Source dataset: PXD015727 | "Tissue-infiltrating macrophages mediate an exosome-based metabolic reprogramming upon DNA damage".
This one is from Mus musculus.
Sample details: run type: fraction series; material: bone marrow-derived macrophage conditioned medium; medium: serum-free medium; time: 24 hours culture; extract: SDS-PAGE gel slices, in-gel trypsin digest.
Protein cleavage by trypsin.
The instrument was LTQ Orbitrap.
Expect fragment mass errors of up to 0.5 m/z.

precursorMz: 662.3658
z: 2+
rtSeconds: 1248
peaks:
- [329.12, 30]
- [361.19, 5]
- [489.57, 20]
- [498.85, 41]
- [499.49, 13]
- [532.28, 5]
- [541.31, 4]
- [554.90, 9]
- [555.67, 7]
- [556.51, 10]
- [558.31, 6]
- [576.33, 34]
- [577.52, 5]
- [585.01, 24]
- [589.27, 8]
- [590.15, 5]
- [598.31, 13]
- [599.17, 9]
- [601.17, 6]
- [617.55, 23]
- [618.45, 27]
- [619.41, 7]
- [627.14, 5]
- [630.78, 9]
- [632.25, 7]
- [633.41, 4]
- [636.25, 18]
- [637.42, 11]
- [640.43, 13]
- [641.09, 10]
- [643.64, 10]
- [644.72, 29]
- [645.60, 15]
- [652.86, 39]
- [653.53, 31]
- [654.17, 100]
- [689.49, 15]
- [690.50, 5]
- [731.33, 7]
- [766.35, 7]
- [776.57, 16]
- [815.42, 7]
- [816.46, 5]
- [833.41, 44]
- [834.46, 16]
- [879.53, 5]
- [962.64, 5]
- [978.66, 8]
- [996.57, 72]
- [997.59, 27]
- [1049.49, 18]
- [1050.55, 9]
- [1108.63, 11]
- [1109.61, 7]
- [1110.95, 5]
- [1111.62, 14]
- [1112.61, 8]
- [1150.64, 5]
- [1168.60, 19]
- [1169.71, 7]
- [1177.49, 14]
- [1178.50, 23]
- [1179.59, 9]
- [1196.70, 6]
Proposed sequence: SQGTALEKYAKK
Confidence: confident
Runners-up: n/a
PTMs: none | Chemical formula: C58H98N16O19 | Calculated monoisotopic mass: 1322.7194 Da | Mass error: -1.8 ppm | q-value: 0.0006 | Neutral mass: 1322.717 Da
Annotation: y3-NH3 at 329.12, b6-NH3 at 541.31, y10++ at 554.90, b6 at 558.31, prec-H2O++ at 652.86, prec-NH3++ at 654.17, y6 at 766.35, b8 at 815.42, y7 at 879.53, b9 at 978.66, b10 at 1049.49, b10 M+1 at 1050.55, y10 at 1108.63, y10 M+1 at 1109.61, b11 at 1177.49